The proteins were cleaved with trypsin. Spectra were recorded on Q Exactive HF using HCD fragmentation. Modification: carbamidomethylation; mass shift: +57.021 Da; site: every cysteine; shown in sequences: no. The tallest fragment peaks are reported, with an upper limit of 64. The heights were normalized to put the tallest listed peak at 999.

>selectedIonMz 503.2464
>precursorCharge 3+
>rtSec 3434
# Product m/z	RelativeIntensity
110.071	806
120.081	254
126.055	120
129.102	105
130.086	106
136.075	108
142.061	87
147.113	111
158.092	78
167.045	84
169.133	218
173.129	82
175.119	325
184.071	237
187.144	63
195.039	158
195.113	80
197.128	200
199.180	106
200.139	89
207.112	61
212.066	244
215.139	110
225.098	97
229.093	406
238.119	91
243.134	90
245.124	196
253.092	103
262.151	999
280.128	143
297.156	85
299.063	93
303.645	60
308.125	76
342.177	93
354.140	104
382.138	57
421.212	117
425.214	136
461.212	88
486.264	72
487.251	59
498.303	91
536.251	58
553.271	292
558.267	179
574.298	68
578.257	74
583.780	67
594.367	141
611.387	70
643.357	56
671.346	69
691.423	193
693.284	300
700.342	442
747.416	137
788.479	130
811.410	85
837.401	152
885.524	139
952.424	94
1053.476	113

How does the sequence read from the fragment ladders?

Precursor neutral mass is 1506.717 Da (m/z 503.2464, charge state 3+).

From a start of water plus a proton (19.018), the y ions read from the C-terminal end:
y1 175.119: +156.101 = R
y2 262.151: +87.032 = S
y3 425.214: +163.063 = Y
y4 553.271: +128.057 = Q
y5 700.342: +147.071 = F
y6 837.401: +137.059 = H
y7 952.424: +115.023 = D
y8 1053.476: +101.052 = T
Delta (MH+ - last y): 454.25 = an open gap

b series, N-terminal residue first, counted from a proton (1.007):
b2 229.093: +228.086 = a gap consistent with M + P, or N + N
b3 342.177: +113.084 = L/I

Across the two ladders, b 342.177 to the complement of y 1053.476: 113.08 = L/I

Partial sequence: [228.086]LLTDHFQYSR. Read L as L or I.

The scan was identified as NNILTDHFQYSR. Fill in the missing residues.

228.086: NN, 228.086 by calculation
Peptide mass: 1506.722 Da (calculated).

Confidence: 99%
Ions assigned: 110.07 [imm(H)], 120.08 [imm(F)], 136.08 [imm(Y)], 158.09 [y1-NH3], 175.12 [y1], 187.14 [internal LT-CO], 197.13 [internal LT-H2O], 212.07 [b2-NH3], 215.14 [internal LT], 225.10 [internal DH-CO], 229.09 [b2], 245.12 [y2-NH3], 253.09 [internal DH], 262.15 [y2], 342.18 [b3], 354.14 [internal TDH], 425.21 [y3], 536.25 [y4-NH3], 553.27 [y4], 583.78 [y9(2+)], 700.34 [y5], 837.40 [y6], 952.42 [y7], 1053.48 [y8]